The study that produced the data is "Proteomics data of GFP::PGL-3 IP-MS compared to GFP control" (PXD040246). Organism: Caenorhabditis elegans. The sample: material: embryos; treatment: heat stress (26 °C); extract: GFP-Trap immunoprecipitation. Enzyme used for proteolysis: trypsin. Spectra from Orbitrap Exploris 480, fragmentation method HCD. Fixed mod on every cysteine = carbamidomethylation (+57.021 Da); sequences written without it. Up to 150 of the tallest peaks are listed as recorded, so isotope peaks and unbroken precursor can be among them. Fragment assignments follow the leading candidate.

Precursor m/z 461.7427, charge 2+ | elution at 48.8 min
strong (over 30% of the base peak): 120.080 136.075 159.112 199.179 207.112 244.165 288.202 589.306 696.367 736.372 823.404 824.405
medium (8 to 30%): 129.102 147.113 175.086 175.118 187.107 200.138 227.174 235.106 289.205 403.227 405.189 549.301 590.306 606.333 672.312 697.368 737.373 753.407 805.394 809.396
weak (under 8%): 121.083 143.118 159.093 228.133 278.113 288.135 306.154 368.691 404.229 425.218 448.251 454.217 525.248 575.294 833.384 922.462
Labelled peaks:
120.080  F immonium
121.083  F immonium iso1
159.093  W immonium
159.112  a2
175.118  y1
187.107  b2
207.112  SF-CO internal
235.106  SF internal
288.202  y2
289.205  y2 iso1
368.691  y5^2
403.227  y3
404.229  y3 iso1
589.306  y4
590.306  y4 iso1
736.372  y5
737.373  y5 iso1
805.394  y6-H2O
823.404  y6
824.405  y6 iso1
Top candidate: VSFWDLR (prob. 99%)
Mods: none | Formula: C44H63N11O11 | Calculated mass: 921.4709 Da | Share of listed intensity explained: 63% | Neutral mass: 921.471 Da | Residues whose order the peaks leave open: none